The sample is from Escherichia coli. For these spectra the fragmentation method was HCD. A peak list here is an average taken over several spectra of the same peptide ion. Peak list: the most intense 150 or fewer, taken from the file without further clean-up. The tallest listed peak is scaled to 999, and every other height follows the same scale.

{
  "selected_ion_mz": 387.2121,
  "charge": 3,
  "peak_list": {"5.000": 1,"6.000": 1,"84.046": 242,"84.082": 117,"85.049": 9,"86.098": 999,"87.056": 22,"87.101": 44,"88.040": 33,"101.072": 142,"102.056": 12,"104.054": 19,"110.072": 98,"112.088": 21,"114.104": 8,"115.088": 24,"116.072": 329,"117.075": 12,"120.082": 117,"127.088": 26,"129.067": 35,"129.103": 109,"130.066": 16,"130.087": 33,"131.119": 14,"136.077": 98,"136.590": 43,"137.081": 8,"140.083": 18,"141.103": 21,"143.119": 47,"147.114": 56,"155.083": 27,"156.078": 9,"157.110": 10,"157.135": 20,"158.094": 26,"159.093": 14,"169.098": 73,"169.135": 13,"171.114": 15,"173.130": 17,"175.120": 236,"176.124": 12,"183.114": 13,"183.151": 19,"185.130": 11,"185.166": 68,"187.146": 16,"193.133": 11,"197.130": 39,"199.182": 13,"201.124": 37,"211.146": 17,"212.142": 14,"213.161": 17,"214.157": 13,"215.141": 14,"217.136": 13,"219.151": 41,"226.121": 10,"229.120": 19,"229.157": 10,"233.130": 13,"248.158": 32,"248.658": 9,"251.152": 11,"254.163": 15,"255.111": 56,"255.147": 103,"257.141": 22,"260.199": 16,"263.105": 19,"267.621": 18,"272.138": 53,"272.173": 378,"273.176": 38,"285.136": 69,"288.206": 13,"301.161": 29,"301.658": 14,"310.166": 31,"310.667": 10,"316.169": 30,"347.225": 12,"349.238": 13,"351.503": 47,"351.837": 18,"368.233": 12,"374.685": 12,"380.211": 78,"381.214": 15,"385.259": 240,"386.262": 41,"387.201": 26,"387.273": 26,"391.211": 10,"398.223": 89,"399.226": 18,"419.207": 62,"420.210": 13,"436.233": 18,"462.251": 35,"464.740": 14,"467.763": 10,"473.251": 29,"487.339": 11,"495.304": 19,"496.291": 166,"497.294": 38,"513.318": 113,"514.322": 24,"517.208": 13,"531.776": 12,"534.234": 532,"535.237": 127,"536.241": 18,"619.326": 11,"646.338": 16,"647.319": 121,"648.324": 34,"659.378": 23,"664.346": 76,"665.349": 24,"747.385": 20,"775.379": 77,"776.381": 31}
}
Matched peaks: y1 at 175.120, y2 at 272.173, y2^2+ at 136.590, y3 at 385.259, y3^2+ at 193.133, y4 at 513.318, b2 at 272.138, b3 at 419.207, b4 at 534.234, b4^2+ at 267.621, b5 at 647.319, b6 at 775.379, y1-18 at 157.110, y1-17 at 158.094, y2-18 at 254.163, y2-17 at 255.147, y3-17 at 368.233, y4-18 at 495.304, y4-17 at 496.291, b2-17 at 255.111, b4-17 at 517.208, a1 at 88.040, a3 at 391.211, a5 at 619.326, a6 at 747.385, internal LP-28 at 183.151, internal DL-28 at 201.124, internal LP at 211.146, internal DL at 229.120, internal FD at 263.105, Imm-Q-17 at 84.046, Imm-L/I at 86.098, Imm-Q at 101.072, Imm-R-17 at 112.088, Imm-F at 120.082, Imm-Q-17 13C at 85.049, Imm-L/I 13C at 87.101, y1 13C at 176.124, y2 13C at 273.176, y3 13C at 386.262, b3 13C at 420.210, y4-17 13C at 497.294, y4 13C at 514.322, b4 13C at 535.237, b4 13C2 at 536.241, b5 13C at 648.324, b6 13C at 776.381
Match: DRFDLQLPR (prob. 99%)
Modifications: none | Calculated monoisotopic mass: 1158.6146 Da | Backbone bonds with an ion: 7 of 8 | Taxon: Escherichia coli